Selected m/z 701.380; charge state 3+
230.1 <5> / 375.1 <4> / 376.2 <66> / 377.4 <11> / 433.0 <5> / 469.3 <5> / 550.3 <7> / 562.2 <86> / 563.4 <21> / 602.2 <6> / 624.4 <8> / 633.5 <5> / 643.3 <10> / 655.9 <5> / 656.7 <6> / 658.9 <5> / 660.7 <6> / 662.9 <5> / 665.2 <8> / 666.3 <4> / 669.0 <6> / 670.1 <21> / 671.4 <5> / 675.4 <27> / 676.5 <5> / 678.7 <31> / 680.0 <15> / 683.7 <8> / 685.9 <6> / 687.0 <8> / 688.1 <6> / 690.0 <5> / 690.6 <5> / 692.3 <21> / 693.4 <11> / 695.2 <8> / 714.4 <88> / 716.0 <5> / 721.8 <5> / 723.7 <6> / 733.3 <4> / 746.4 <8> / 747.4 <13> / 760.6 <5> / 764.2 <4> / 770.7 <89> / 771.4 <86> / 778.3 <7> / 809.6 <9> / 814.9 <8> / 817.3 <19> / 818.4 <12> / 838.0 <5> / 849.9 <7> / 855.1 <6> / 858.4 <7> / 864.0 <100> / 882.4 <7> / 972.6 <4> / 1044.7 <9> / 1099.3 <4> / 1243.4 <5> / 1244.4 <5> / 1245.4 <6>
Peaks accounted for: 376.2: y1, 550.3: b9(2+), 562.2: y2, 563.4: y2 M+1, 643.3: y11(2+) or b11(2+), 675.4: y3, 676.5: y3 M+1, 678.7: b12(2+), 695.2: prec-18(3+), 714.4: b13(2+), 746.4: y4, 770.7: b14(2+), 817.3: b5 or y5, 864.0: b15(2+)
Call: (+229.16)-EEVTEPGGAGEAALWK(+229.16)
Certainty: strong
Runners-up: none found
Modifications: a TMT 6/10/11-plex tag on the N-terminus and a TMT 6/10/11-plex tag on K16 | Molecular formula: C88[13C]8H150N20[15N]2O30 | Calculated mass: 2101.1097 Da | Matched intensity: 56% | Measured neutral mass: 2101.118 Da

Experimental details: Species in the dataset: Homo sapiens and Mus musculus. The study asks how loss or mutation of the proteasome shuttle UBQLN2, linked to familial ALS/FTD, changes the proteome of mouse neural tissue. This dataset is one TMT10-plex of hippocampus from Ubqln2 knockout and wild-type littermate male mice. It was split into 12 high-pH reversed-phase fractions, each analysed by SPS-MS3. Conditions of this sample: material: hippocampus; tmt channels: Ubqln2 knockout and wild type littermates mixed; method: TMT10-plex SPS-MS3, Orbitrap Fusion; fraction: 9. The digest was prepared with trypsin. These are CID spectra. Fragments were measured at unit resolution, so match them within 0.5 m/z.